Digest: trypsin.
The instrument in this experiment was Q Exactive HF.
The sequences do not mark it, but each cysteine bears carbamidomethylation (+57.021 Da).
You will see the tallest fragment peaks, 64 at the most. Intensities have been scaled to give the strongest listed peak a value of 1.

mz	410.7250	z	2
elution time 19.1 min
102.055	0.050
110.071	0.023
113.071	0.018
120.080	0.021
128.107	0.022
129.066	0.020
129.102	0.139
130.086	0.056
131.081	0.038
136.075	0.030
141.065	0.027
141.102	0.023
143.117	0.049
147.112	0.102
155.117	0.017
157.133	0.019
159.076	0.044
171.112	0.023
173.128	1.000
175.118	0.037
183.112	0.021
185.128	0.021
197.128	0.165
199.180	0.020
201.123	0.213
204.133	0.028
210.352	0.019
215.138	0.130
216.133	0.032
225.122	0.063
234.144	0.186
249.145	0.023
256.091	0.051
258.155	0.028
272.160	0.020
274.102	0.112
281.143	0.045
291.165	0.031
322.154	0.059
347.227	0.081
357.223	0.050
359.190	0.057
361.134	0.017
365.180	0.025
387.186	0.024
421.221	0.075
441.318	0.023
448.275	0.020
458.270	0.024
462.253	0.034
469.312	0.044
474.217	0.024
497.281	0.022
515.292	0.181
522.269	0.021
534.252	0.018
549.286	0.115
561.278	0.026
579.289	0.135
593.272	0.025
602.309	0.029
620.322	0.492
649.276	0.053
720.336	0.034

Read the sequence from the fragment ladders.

The neutral mass of the precursor (m/z 410.7250, 2+) is 819.435 Da.

y ladder, starting at 19.018 for water plus a proton, read from the C-terminus:
y1 147.112: +128.094 = K
y2 234.144: +87.032 = S
y3 347.227: +113.083 = L/I
y4 462.253: +115.026 = D
y5 549.286: +87.033 = S
y6 620.322: +71.036 = A
From the end of the y ladder to the whole peptide (MH+): 200.12 = a gap consistent with L/I + S, or T + V

b ladder as read from the N-terminus, with a proton (1.007) as the base:
b2 201.123: +200.116 = a gap consistent with L/I + S, or T + V
b3 272.160: +71.037 = A
b4 359.190: +87.030 = S
b5 474.217: +115.027 = D
From the end of the b ladder to the whole peptide (MH+, less water): 328.22 = unidentified residues

Partial sequence: [200.116]ASDLSK. L stands for leucine or isoleucine, which have the same mass.

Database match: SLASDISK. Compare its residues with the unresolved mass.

200.116 Da is SL, whose residues add up to 200.116.
Peptide mass: 819.434 Da (calculated).

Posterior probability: 0.99
Assigned peaks: y1-H2O 129.102; y1-NH3 130.086; int. AS-CO 131.081; int. AS-H2O 141.065; y1 147.112; int. LA-CO 157.133; int. AS 159.076; a2 173.128; b2-H2O 183.112; int. LA 185.128; b2 201.123; y2-H2O 216.133; y2 234.144; int. ASD-H2O 256.091; b3 272.160; int. ASD 274.102; y3 347.227; b4 359.190; int. LASD 387.186; y4 462.253; b5 474.217; y5 549.286; y6-H2O 602.309; y6 620.322